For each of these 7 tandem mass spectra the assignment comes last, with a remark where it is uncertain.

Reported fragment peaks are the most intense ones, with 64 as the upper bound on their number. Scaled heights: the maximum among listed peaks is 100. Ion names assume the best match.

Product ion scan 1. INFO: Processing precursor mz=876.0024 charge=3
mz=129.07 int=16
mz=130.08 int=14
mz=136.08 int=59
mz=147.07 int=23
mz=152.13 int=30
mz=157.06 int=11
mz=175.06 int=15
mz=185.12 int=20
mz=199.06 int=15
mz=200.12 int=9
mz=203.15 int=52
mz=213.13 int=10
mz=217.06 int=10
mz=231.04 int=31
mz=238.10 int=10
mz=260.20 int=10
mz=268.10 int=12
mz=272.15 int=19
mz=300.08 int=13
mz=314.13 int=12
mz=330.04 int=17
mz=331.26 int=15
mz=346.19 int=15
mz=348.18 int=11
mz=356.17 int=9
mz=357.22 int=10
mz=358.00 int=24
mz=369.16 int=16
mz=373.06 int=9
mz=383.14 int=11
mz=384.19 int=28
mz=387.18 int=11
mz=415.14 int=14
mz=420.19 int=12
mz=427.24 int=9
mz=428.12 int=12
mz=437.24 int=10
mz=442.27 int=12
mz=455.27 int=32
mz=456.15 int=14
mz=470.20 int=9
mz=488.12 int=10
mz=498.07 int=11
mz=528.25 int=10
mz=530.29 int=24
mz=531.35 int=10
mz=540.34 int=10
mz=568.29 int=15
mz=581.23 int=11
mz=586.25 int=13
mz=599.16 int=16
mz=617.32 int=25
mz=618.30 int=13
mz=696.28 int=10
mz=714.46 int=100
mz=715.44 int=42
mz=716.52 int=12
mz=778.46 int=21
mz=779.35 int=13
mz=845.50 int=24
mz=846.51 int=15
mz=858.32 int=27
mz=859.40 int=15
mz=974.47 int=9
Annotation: none
Match: none found

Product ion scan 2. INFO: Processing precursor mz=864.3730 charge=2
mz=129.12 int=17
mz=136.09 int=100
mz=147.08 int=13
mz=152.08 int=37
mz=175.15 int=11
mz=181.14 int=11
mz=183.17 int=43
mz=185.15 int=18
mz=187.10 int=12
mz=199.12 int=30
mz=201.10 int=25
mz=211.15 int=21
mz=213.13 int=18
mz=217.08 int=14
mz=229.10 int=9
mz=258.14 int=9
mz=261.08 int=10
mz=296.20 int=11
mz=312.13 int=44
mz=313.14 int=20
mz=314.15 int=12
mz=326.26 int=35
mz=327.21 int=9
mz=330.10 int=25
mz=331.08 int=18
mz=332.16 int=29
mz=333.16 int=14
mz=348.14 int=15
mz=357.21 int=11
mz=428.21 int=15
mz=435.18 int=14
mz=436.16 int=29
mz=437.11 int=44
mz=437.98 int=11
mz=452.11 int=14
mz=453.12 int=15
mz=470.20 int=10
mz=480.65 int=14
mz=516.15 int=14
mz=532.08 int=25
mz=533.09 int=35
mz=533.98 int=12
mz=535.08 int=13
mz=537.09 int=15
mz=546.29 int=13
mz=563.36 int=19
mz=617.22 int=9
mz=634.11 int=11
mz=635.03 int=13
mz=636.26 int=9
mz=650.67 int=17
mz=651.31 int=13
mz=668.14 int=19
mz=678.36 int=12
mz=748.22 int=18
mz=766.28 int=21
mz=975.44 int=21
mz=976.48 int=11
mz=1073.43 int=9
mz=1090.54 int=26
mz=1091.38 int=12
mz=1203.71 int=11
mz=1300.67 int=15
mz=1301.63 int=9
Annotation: 312.13 [b3-H2O] | 199.12 [b2-H2O] | 1090.54 [y10-H3PO4] | 330.10 [b3] | 975.44 [y9-H3PO4] | 563.36 [y5] | 129.12 [y1-H2O] | 348.14 [y3] | 1300.67 [y12-H3PO4] | 217.08 [b2] | 435.18 [y4] | 480.65 [y8++] | 147.08 [y1] | 678.36 [y6] | 1091.38 [y10-H3PO4 iso1] | 976.48 [y9-H3PO4 iso1] | 1073.43 [y9]
Match: ESLPLDLS[+79.9663]DDQSNSK - 0.99
Intensity explained: 26% | Residues whose order the peaks leave open: E1-S2, P4-D6, S8-D9, N13-S14

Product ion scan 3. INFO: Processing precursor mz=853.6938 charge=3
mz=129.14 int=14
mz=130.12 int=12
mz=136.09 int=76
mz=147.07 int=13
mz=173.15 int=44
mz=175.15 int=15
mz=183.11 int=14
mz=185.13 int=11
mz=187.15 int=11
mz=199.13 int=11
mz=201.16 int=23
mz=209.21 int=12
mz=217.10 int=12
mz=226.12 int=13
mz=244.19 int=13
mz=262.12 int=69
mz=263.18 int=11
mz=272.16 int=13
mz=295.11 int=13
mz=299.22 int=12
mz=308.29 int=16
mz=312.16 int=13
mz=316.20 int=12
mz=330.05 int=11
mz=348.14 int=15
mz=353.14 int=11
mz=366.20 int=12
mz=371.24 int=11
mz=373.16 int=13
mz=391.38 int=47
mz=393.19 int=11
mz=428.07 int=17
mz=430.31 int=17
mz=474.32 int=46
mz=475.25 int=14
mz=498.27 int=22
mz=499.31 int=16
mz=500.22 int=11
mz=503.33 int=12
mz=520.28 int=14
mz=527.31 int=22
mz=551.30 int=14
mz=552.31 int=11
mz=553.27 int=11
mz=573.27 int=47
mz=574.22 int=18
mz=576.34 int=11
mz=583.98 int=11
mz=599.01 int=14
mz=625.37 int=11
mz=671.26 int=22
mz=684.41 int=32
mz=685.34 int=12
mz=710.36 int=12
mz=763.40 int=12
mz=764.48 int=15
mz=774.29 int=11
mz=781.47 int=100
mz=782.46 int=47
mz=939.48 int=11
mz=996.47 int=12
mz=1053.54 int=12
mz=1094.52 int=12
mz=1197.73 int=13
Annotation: 781.47 [y7] | 262.12 [y2] | 782.46 [y7 iso1] | 391.38 [y7++] | 474.32 [y4] | 684.41 [y6] | 527.31 [y10++] | 671.26 [b5-H3PO4] | 175.15 [y1] | 475.25 [y4 iso1] | 226.12 [b2-H3PO4] | 1197.73 [y12] | 244.19 [y2-H2O] | 685.34 [y6 iso1] | 1094.52 [b10-H3PO4] | 763.40 [y7-H2O] | 1053.54 [y10] | 710.36 [b13++] | 939.48 [y9] | 625.37 [b11++] | 393.19 [b3-H3PO4] | 576.34 [b11-H3PO4++]
Match: S[+79.9663]RS[+79.9663]PT[+79.9663]PPSAAGLGSNSAPPIPDSR - 0.85; SRS[+79.9663]PT[+79.9663]PPS[+79.9663]AAGLGSNSAPPIPDSR - 0.10
The peaks do not settle the modification site.
Intensity explained: 45% | Residues whose order the peaks leave open: S1-G11, S16-A17, P19-I20, P21-D22

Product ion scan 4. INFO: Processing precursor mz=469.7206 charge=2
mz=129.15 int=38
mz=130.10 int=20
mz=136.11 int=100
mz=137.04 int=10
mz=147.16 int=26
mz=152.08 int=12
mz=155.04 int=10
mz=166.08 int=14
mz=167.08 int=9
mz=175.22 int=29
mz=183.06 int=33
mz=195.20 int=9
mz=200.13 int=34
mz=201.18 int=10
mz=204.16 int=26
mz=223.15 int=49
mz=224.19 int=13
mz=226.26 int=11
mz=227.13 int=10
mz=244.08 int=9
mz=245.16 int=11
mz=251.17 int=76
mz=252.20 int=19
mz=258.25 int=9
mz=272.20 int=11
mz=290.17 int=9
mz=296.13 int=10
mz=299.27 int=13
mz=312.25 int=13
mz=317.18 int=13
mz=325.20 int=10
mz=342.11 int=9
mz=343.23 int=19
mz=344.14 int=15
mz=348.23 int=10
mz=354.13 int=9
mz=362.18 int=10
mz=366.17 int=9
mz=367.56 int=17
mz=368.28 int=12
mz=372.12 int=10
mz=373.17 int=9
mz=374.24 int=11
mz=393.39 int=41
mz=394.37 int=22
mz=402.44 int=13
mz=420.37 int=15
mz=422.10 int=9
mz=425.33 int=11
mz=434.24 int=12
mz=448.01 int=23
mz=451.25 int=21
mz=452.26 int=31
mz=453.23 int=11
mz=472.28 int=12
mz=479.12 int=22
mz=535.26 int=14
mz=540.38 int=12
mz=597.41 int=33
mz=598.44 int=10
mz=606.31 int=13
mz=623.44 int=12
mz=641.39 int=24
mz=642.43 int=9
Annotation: 129.15 [y1-H2O] | 200.13 [b2] | 183.06 [b2-NH3] | 204.16 [y2] | 147.16 [y1] | 641.39 [y7-H3PO4] | 299.27 [y3-H2O] | 317.18 [y3] | 540.38 [y6-H3PO4] | 374.24 [y4] | 642.43 [y7-H3PO4 iso1]
Match: AQTS[+79.9663]PGLGK - 0.70; AQT[+79.9663]SPGLGK - 0.25
The peaks do not settle the modification site.

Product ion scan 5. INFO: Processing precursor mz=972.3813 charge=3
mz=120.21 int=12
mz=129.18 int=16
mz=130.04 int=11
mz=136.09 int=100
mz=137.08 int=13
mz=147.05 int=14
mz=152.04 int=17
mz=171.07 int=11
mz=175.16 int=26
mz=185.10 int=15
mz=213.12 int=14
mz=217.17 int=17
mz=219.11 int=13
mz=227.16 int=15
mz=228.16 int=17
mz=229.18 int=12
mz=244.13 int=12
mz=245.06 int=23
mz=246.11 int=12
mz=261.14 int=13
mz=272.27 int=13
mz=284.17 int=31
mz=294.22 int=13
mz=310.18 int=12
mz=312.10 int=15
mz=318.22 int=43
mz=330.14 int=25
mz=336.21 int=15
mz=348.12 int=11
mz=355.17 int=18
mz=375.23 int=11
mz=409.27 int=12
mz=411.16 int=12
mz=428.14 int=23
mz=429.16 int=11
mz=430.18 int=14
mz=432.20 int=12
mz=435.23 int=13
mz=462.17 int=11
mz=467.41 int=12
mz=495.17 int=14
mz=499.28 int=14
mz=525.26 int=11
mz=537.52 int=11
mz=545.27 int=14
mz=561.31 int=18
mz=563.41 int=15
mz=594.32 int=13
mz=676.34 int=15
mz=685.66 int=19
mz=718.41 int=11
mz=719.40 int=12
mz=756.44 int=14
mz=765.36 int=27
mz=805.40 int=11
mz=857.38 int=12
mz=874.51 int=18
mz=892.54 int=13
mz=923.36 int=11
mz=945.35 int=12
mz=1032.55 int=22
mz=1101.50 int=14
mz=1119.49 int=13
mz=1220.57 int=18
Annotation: 318.22 [b3-H2O] | 175.16 [y1] | 1032.55 [y10-H3PO4] | 561.31 [y5] | 1220.57 [y12-H3PO4] | 874.51 [y8-H3PO4] | 676.34 [y6] | 563.41 [b5] | 336.21 [b3] | 545.27 [b5-H2O] | 435.23 [b4] | 1119.49 [y11-H3PO4] | 719.40 [a7] | 120.21 [imm(F)] | 432.20 [y4] | 923.36 [b19-H3PO4++] | 171.07 [b2-H2O] | 375.23 [y3] | 805.40 [y7]
Match: STFVQSPADACT[+79.9663]PPDTSSAS[+79.9663]EDEGSLR - 0.45; STFVQSPADACT[+79.9663]PPDTSS[+79.9663]ASEDEGSLR - 0.20; STFVQS[+79.9663]PADACTPPDTSSAS[+79.9663]EDEGSLR - 0.15; STFVQS[+79.9663]PADACTPPDTSS[+79.9663]ASEDEGSLR - 0.05
The peaks do not settle the modification site.

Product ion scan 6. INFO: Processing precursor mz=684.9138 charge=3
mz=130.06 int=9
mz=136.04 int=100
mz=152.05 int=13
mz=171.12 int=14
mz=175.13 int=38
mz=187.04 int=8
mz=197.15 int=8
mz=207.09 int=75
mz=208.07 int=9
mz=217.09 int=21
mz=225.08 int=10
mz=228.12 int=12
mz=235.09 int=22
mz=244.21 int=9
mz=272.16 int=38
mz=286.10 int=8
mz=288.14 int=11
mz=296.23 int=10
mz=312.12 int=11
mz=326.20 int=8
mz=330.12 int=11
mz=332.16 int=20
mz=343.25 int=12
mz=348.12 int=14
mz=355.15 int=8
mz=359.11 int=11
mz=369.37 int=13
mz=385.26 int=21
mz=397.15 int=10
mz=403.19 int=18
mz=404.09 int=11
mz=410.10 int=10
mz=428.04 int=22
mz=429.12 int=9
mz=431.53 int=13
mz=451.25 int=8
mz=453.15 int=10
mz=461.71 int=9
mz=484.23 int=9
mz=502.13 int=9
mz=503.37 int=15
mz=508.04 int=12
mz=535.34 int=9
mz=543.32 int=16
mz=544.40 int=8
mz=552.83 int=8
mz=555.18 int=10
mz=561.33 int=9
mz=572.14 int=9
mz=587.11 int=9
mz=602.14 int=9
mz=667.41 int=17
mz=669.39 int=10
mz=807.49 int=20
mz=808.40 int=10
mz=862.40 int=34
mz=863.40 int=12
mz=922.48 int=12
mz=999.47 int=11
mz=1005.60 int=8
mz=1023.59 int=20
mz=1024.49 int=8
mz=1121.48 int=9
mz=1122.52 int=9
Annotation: none
Match: no peptide assigned

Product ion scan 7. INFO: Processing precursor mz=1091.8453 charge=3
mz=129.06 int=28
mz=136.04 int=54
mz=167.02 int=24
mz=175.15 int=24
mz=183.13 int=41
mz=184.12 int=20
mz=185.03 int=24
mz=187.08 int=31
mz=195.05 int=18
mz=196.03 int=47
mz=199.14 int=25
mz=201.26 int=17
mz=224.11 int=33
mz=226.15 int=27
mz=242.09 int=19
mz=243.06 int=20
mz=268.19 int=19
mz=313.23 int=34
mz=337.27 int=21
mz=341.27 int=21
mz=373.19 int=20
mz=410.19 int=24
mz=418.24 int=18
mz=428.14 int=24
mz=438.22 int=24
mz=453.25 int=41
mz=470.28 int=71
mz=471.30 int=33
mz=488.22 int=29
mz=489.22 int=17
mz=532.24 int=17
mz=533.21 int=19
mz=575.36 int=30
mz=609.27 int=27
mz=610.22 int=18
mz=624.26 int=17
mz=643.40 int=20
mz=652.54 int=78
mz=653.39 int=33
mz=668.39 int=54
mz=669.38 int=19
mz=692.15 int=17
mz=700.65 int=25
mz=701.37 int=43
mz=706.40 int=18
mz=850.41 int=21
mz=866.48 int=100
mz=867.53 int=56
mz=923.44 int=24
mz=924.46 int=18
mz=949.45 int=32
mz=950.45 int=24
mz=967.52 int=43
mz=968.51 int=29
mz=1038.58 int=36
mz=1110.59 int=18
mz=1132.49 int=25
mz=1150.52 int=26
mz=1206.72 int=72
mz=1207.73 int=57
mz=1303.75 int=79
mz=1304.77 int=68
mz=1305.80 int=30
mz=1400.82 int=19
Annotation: 866.48 [y8] | 1303.75 [y13] | 652.54 [y13++] | 1206.72 [y12] | 470.28 [y4] | 1304.77 [y13 iso1] | 1207.73 [y12 iso1] | 867.53 [y8 iso1] | 668.39 [y6] | 967.52 [y9] | 453.25 [y4-NH3] | 1038.58 [y10] | 313.23 [b4] | 224.11 [b3-H2O] | 949.45 [b10] | 187.08 [y3++] | 575.36 [b6] | 968.51 [y9 iso1] | 1150.52 [b13] | 1132.49 [b13-H2O] | 167.02 [b2-H2O] | 950.45 [b10 iso1] | 175.15 [y1] | 185.03 [b2] | 850.41 [b9] | 373.19 [y3] | 1400.82 [y14] | 242.09 [b3] | 669.38 [y6 iso1] | 706.40 [b7] | 532.24 [b12++]
Match: SPGAFDMSGVGGSLAESVGS[+79.9663]PPPAATPTPTPPTR - 0.70; SPGAFDMSGVGGSLAES[+79.9663]VGSPPPAATPTPTPPTR - 0.25
The peaks do not settle the modification site.

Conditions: Sample origin: Mus musculus. Acquired on Orbitrap Fusion Lumos. Fragment tolerance: 0.5 m/z.